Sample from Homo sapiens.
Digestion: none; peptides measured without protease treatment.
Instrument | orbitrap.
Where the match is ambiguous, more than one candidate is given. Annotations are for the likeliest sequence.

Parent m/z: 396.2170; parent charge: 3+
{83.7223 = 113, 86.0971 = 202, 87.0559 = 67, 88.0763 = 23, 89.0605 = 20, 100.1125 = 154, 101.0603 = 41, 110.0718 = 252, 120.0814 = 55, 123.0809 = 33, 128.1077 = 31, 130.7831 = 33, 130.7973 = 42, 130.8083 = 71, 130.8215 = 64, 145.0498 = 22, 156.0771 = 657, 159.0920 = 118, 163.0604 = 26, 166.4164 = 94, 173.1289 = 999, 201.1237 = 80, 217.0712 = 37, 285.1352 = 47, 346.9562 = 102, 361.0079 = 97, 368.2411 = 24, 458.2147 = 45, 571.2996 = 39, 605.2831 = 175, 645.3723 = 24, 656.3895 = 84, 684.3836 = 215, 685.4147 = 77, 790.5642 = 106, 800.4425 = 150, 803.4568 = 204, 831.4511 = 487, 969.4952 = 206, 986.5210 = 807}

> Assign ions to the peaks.
y1+ +H: 156.0771
y5+: 685.4147
y6+ +D: 800.4425
y7+ +W: 986.5210
b2+ +SL: 201.1237
y2-H2O+: 285.1352
y7-NH3+: 969.4952
a2+: 173.1289
internal WDR: 458.2147
internal LWDR: 571.2996
Imm-L/I: 86.0971
Imm-H: 110.0718
Imm-F: 120.0814
Imm-W: 159.0920

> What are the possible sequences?
SLWDRLIFH (high)

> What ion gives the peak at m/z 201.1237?
The peak at m/z 201.1237 belongs to b2+, i.e. the first 2 residues (SL), charge 1+.

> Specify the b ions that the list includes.
b2.